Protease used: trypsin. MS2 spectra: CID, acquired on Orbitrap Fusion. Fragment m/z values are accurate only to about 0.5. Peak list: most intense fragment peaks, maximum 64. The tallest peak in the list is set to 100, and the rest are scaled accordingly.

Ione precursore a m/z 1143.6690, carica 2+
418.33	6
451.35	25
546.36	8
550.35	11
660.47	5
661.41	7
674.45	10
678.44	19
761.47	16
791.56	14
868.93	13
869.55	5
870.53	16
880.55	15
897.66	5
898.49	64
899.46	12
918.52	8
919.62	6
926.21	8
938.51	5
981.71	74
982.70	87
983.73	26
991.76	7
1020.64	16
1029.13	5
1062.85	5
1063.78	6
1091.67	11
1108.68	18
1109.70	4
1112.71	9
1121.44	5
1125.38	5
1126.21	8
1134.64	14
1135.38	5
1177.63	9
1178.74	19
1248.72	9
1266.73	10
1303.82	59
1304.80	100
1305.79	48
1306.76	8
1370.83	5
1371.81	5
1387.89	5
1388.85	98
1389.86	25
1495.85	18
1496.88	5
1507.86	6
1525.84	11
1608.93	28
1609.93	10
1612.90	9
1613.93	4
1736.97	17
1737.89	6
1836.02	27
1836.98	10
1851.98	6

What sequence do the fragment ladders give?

The neutral mass calculated from the precursor m/z 1143.6690 and charge 2+ is 2285.323 Da.

y-ion series, C-terminus onward, starting at 19.018 (water plus a proton):
y1 451.35: +432.33 = K(+304.21)
y2 550.35: +99.00 = V
y3 678.44: +128.09 = Q
y4 791.56: +113.12 = L/I
y5 919.62: +128.06 = Q
y6 1020.64: +101.02 = T
y7 1091.67: +71.03 = A
y8 1178.74: +87.07 = S
y10 1388.85: +210.11 = a gap that may be L/I + P (this step gives no order)
y11 1525.84: +136.99 = H
y12 1612.90: +87.06 = S
Step from the final y ion to the whole peptide (MH+): 673.43 = a gap of unknown composition

b-ion series, N-terminus onward, starting at 1.007 (a proton):
b1 418.33: +417.32 = L/I with the terminal +304.21
b2 546.36: +128.03 = Q
b3 674.45: +128.09 = Q
b4 761.47: +87.02 = S
b5 898.49: +137.02 = H
b7 1108.68: +210.19 = a gap that may be L/I + P (this step gives no order)
b9 1266.73: +158.05 = a gap that may be A + S, or G + T (this step gives no order)
b11 1495.85: +229.12 = a gap that may be D + N, or Q + T (this step gives no order)
b12 1608.93: +113.08 = L/I
b13 1736.97: +128.04 = Q
b14 1836.02: +99.05 = V
From: last b ion; to: whole peptide (MH+ - H2O); difference: 432.30 = K(+304.21)

What the steps support is (+304.21)-LQQSH{210.19}SATQLQVK(+304.21); they leave the rest open. Any L could be I.

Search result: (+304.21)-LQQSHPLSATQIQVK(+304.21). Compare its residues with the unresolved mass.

PL weighs 210.137, for the gap of 210.19.
Peptide mass: 2285.335 Da (calculated).

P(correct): 99%
Marked peaks:
| m/z | ion |
|---|---|
| 418.33 | b1 |
| 451.35 | y1 |
| 546.36 | b2 |
| 550.35 | y2 |
| 660.47 | y3-H2O |
| 661.41 | y3-NH3 |
| 674.45 | b3 |
| 678.44 | y3 |
| 761.47 | b4 |
| 791.56 | y4 |
| 868.93 | b13++ |
| 870.53 | a5 |
| 880.55 | b5-H2O |
| 898.49 | b5 |
| 899.46 | b5 iso1 |
| 918.52 | b14++ |
| 919.62 | y5 |
| 926.21 | y14-H2O++ |
| 1020.64 | y6 |
| 1091.67 | y7 |
| 1108.68 | b7 |
| 1109.70 | b7 iso1 |
| 1134.64 | prec-H2O++ |
| 1177.63 | b8-H2O |
| 1178.74 | y8 |
| 1248.72 | b9-H2O |
| 1266.73 | b9 |
| 1370.83 | y10-H2O |
| 1371.81 | y10-NH3 |
| 1388.85 | y10 |
| 1389.86 | y10 iso1 |
| 1495.85 | b11 |
| 1496.88 | b11 iso1 |
| 1507.86 | y11-H2O |
| 1525.84 | y11 |
| 1608.93 | b12 |
| 1609.93 | b12 iso1 |
| 1612.90 | y12 |
| 1613.93 | y12 iso1 |
| 1736.97 | b13 |
| 1737.89 | b13 iso1 |
| 1836.02 | b14 |
| 1836.98 | b14 iso1 |
| 1851.98 | y14-NH3 |